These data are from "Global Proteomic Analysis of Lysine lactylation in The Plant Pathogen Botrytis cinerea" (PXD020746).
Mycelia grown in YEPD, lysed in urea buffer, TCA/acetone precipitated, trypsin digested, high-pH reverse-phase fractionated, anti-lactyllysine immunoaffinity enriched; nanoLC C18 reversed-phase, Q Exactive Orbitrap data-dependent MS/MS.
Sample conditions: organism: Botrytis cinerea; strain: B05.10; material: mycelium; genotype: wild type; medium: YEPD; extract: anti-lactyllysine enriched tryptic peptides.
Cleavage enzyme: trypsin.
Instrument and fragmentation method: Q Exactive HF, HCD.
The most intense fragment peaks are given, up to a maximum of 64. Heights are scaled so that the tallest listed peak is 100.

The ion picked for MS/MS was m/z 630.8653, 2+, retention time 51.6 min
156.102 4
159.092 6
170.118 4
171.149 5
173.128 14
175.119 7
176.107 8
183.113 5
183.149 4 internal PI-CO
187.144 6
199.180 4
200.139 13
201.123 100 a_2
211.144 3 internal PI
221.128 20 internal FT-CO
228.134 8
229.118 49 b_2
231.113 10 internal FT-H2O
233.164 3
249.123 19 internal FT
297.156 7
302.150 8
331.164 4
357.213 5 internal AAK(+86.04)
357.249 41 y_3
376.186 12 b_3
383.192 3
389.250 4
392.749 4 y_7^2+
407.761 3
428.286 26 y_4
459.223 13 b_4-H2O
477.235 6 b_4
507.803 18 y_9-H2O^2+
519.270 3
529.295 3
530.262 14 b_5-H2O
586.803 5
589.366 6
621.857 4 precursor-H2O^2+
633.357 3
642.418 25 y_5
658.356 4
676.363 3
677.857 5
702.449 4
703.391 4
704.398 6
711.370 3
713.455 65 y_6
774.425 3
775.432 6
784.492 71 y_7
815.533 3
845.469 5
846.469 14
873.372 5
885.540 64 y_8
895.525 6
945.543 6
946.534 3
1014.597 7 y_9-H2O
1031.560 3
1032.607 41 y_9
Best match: DIFTAAK(+86.04)APIK (prob. 90%)
Modified residues: hydroxyisobutyrylation on K7 | Molecular formula: C59H97N13O17 | Precursor error: +2.8 ppm | Intensity explained: 74% | Backbone bonds with an ion: 7 of 10 | Precursor neutral mass: 1259.716 Da | Order not shown by the fragments: D1-I2, P9-K11